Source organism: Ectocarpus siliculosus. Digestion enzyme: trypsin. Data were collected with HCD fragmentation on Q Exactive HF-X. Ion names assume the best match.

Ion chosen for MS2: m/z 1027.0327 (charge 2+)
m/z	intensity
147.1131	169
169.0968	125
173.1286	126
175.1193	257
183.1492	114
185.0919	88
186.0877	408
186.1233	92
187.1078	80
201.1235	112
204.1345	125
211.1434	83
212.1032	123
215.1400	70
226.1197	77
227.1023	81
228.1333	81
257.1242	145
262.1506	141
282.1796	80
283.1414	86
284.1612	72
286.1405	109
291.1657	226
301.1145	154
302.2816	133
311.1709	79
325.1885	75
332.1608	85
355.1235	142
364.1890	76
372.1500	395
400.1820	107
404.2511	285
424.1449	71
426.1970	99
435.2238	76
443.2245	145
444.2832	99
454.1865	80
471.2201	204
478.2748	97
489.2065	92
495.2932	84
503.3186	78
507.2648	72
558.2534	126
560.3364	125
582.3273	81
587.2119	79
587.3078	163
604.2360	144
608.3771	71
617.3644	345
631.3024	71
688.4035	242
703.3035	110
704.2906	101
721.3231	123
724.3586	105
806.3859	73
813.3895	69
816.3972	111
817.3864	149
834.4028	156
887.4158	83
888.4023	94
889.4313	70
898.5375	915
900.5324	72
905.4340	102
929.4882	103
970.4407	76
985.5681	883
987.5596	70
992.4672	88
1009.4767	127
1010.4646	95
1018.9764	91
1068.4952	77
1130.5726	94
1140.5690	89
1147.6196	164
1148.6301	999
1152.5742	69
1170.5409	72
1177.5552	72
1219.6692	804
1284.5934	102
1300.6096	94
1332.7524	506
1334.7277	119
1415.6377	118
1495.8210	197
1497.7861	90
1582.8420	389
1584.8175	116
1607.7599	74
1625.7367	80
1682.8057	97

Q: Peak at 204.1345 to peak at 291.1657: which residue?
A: Gap 87.0312: serine (S), residue mass 87.0320.

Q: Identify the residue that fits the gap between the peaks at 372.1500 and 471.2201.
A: The spacing comes out at 99.0701. That corresponds to valine (V), residue mass 99.0684.

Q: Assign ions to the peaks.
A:
mz,ion
147.1131,y1 +K
204.1345,y2 +G
291.1657,y3 +S
404.2511,y4 +L
503.3186,y5 +V
560.3364,y6 +G
617.3644,y7 +G
688.4035,y8 +A
898.5375,y10 +PL
985.5681,y11 +S
1148.6301,y12 +Y
1219.6692,y13 +A
1332.7524,y14 +L
1495.8210,y15 +Y
1582.8420,y16 +S
186.0877,b2 +AN
257.1242,b3 +A
372.1500,b4 +D
471.2201,b5 +V
558.2534,b6 +S
721.3231,b7 +Y
834.4028,b8 +L
905.4340,b9 +A
1068.4952,b10 +Y
186.1233,y2-18
187.1078,y2-17
355.1235,b4-17
703.3035,b7-18
704.2906,b7-17
816.3972,b8-18
887.4158,b9-18
888.4023,b9-17
443.2245,a5
173.1286,LS-28 internal
183.1492,PL-28 internal
185.0919,SP internal
201.1235,LS internal
211.1434,PL internal
282.1796,PLA internal
286.1405,ADV internal
301.1145,NAD internal
364.1890,SYL internal
400.1820,NADV internal
435.2238,SYLA internal
495.2932,PLAGGV internal

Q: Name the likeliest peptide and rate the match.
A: ANADVSYLAYSPLAGGVLSGK (prob. 0.99)

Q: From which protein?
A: NADP-dependent oxidoreductase domain-containing protein (Esi_0000_0021, D8LAT8), residues 251 to 271.

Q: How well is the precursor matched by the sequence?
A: Calc. m/z 1027.0337, error -0.9 ppm.